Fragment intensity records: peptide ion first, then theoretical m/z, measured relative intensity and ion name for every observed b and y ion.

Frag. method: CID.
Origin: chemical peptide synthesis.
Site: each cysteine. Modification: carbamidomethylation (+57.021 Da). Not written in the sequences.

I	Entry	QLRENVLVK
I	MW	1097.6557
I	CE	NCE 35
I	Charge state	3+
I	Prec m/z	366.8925
# m/z,Rel. Int.,ion
147.113,109,y1
180.136,50,y3++
229.670,67,y4++
242.150,18,b2
246.181,419,y2
264.150,22,b4++
286.692,14,y5++
321.172,41,b5++
351.213,95,y6++
359.265,752,y3
370.706,8,b6++
427.248,999,b7++
429.264,177,y7++
458.334,96,y4
476.782,141,b8++
485.806,154,y8++
527.294,8,b4
572.377,13,y5
641.337,28,b5
740.405,6,b6
853.489,9,b7

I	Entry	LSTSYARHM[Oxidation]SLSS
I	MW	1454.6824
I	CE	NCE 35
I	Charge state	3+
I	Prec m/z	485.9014
# m/z,Rel. Int.,ion
193.082,34,y2
201.123,130,b2
302.171,11,b3
306.166,8,y3
339.150,27,y6++
389.203,90,b4
390.206,15,b7++
393.198,13,y4
417.200,28,y7++
452.719,54,y8++
458.735,156,b8++
532.253,30,b9++
534.251,53,y9++
540.233,9,y5
552.266,5,b5
575.769,61,b10++
577.767,210,y10++
623.304,88,b6
628.290,987,y11++
632.311,185,b11++
671.806,999,y12++
675.827,416,b12++
779.405,11,b7
833.393,2,y7
916.464,2,b8

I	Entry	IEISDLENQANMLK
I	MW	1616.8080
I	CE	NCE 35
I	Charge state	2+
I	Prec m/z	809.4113
# m/z,Rel. Int.,ion
243.134,126,b2
260.197,90,y2
356.218,120,b3
391.237,201,y3
443.250,62,b4
474.234,11,y8++
505.280,415,y4
558.277,297,b5
576.317,395,y5
588.290,53,y10++
631.806,20,y11++
671.361,282,b6
688.348,897,y12++
704.376,221,y6
752.869,89,y13++
800.404,572,b7
818.419,664,y7
914.447,108,b8
947.461,999,y8
1042.505,191,b9
1060.546,423,y9
1113.542,367,b10
1175.573,357,y10
1227.585,206,b11
1262.604,703,y11
1358.626,291,b12
1375.689,313,y12
1471.710,315,b13
1504.731,12,y13

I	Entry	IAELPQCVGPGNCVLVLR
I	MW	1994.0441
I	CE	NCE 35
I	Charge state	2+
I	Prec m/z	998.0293
# m/z,Rel. Int.,ion
288.203,27,y2
314.171,20,b3
387.271,39,y3
427.255,35,b4
500.355,39,y4
514.289,4,y9++
524.308,7,b5
592.334,5,y11++
599.424,26,y5
652.366,19,b6
672.350,9,y12++
736.379,14,y13++
759.455,49,y6
784.905,999,y14++
812.397,42,b7
841.447,252,y15++
873.497,26,y7
905.969,56,y16++
911.466,278,b8
930.519,18,y8
941.487,43,y17++
968.487,152,b9
1027.572,235,y9
1065.540,4,b10
1084.593,579,y10
1122.561,10,b11
1183.662,100,y11
1236.604,26,b12
1343.692,89,y12
1396.635,17,b13
1471.751,16,y13
1495.703,32,b14
1568.804,210,y14
1608.787,36,b15
1681.888,4,y15
1707.856,57,b16
1810.930,1,y16
1820.940,28,b17

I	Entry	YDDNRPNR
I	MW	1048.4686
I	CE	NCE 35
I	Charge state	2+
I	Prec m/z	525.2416
# m/z,Rel. Int.,ion
175.119,46,y1
271.662,19,y4++
279.098,13,b2
289.162,16,y2
328.683,999,y5++
386.196,955,y6++
386.215,955,y3
394.124,11,b3
438.186,31,b7++
443.710,77,y7++
508.167,342,b4
656.359,25,y5
664.269,106,b5
761.321,14,b6
875.364,87,b7
886.413,11,y7

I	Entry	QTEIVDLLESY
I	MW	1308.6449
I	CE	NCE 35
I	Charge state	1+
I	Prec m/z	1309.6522
# m/z,Rel. Int.,ion
398.156,4,y3
472.240,57,b4
511.240,12,y4
571.309,89,b5
624.324,40,y5
686.336,200,b6
739.351,70,y6
799.420,416,b7
838.419,82,y7
912.504,591,b8
951.503,31,y8
1041.546,891,b9
1080.546,26,y9
1128.578,999,b10

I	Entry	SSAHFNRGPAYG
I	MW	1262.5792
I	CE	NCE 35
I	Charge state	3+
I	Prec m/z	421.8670
# m/z,Rel. Int.,ion
175.071,10,b2
192.087,1,b4++
239.103,83,y2
246.108,1,b3
265.622,1,b5++
310.140,2,y3
383.167,6,b4
400.694,18,b7++
407.193,8,y4
429.204,6,b8++
441.217,5,y8++
464.214,3,y5
477.731,9,b9++
509.746,4,y9++
513.249,778,b10++
530.236,4,b5
545.265,124,y10++
588.781,19,y11++
594.781,999,b11++
620.315,1,y6
644.279,1,b6
734.358,1,y7
800.380,1,b7
857.401,1,b8
881.426,1,y8
1025.491,1,b10

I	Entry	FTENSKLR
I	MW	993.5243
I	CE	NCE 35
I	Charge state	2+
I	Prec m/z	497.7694
# m/z,Rel. Int.,ion
175.119,166,y1
249.123,239,b2
252.169,10,y4++
288.203,194,y2
309.190,69,y5++
354.172,34,b6++
373.711,370,y6++
378.166,38,b3
410.714,140,b7++
416.298,207,y3
424.235,771,y7++
492.209,58,b4
503.330,164,y4
579.241,102,b5
617.373,598,y5
707.336,43,b6
746.416,999,y6
820.420,135,b7
847.463,153,y7

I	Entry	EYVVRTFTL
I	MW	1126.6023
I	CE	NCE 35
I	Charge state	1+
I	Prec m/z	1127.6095
# m/z,Rel. Int.,ion
380.218,3,y3
392.182,47,b3
481.266,5,y4
491.250,23,b4
637.367,58,y5
647.351,246,b5
736.435,53,y6
748.399,65,b6
835.504,45,y7
895.467,87,b7
996.515,384,b8
998.567,999,y8

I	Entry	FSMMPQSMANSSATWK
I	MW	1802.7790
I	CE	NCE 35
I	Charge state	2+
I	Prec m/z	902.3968
# m/z,Rel. Int.,ion
333.192,20,y2
366.148,84,b3
434.240,36,y3
497.189,59,b4
498.234,9,y9++
505.277,16,y4
592.309,30,y5
594.241,8,b5
605.780,6,y11++
654.306,432,y12++
679.341,50,y6
719.826,126,y13++
722.300,37,b6
785.347,48,y14++
793.384,92,y7
809.332,35,b7
828.863,21,y15++
864.421,208,y8
940.373,41,b8
995.461,64,y9
1011.410,31,b9
1082.494,131,y10
1125.453,18,b10
1210.552,32,y11
1212.485,13,b11
1299.517,12,b12
1307.605,999,y12
1370.554,18,b13
1438.645,46,y13
1471.601,32,b14
1569.686,6,y14
1656.718,4,y15
1657.681,18,b15

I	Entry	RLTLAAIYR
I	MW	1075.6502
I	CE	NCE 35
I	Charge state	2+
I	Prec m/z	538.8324
# m/z,Rel. Int.,ion
175.119,273,y1
270.192,24,b2
278.184,36,b5++
297.174,1,y5++
313.703,13,b6++
338.182,66,y2
370.245,8,b7++
371.240,17,b3
404.240,1,y7++
451.266,44,y3
460.782,6,y8++
484.324,42,b4
522.303,136,y4
555.361,114,b5
593.341,134,y5
626.398,433,b6
706.425,139,y6
739.482,999,b7
807.472,444,y7
902.546,725,b8
920.556,613,y8

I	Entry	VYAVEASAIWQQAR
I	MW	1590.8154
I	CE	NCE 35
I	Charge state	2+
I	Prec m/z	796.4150
# m/z,Rel. Int.,ion
246.156,42,y2
263.139,27,b2
334.176,85,b3
374.215,169,y3
433.245,43,b4
480.257,4,y8++
502.273,446,y4
562.287,70,b5
580.296,37,y10++
629.831,33,y11++
633.324,144,b6
665.349,42,y12++
688.353,999,y5
720.356,91,b7
746.881,156,y13++
801.437,149,y6
872.474,287,y7
904.477,549,b9
959.506,364,y8
1030.543,234,y9
1090.557,286,b10
1159.585,222,y10
1218.615,124,b11
1258.654,42,y11
1329.691,43,y12
1346.674,88,b12
1417.711,110,b13
1492.754,1,y13